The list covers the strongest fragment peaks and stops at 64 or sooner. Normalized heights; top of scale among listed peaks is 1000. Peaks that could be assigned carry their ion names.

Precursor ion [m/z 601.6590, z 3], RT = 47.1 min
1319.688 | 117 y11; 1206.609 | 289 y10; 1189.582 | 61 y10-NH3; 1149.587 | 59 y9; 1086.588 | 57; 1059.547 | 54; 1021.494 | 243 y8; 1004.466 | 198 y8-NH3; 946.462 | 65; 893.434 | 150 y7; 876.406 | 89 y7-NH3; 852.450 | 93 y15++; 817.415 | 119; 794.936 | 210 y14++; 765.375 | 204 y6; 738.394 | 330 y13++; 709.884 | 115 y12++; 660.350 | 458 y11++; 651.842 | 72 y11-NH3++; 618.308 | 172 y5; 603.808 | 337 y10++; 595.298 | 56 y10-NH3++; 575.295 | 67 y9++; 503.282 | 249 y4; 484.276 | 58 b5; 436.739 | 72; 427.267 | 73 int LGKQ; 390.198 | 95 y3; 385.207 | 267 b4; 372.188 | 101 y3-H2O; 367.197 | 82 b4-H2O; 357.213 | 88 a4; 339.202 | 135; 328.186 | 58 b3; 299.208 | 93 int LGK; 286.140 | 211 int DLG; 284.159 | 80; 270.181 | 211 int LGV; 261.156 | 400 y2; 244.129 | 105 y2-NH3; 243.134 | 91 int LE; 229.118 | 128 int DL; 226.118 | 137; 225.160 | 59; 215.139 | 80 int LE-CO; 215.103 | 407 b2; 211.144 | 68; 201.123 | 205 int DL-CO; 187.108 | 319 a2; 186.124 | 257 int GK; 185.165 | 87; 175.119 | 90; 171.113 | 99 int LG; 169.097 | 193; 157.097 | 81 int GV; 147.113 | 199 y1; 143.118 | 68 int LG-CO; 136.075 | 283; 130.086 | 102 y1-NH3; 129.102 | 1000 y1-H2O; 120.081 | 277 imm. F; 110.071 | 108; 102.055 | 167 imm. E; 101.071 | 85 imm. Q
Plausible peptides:
1. VDLGVLGKQQFDLENK: very strong
Calculated monoisotopic mass: 1801.9574 Da | Precursor error: -1.2 ppm | Explained intensity: 85% | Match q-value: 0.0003 | Protein match: Phosphoglucomutase-1 (PGM1, P36871) | Location: 165-180 | Neutral mass: 1801.955 Da | Residues whose order the peaks leave open: none

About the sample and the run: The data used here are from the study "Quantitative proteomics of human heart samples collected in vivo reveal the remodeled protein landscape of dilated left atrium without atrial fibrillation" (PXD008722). The material is from Homo sapiens. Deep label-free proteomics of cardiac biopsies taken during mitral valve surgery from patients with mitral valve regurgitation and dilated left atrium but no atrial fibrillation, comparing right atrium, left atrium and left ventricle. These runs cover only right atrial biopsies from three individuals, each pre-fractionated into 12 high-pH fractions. Sample conditions: material: right atrium biopsy; clinical group: mitral valve regurgitation; fraction: 11. Proteins were subjected to digestion with trypsin. Data were collected with HCD fragmentation on Q Exactive.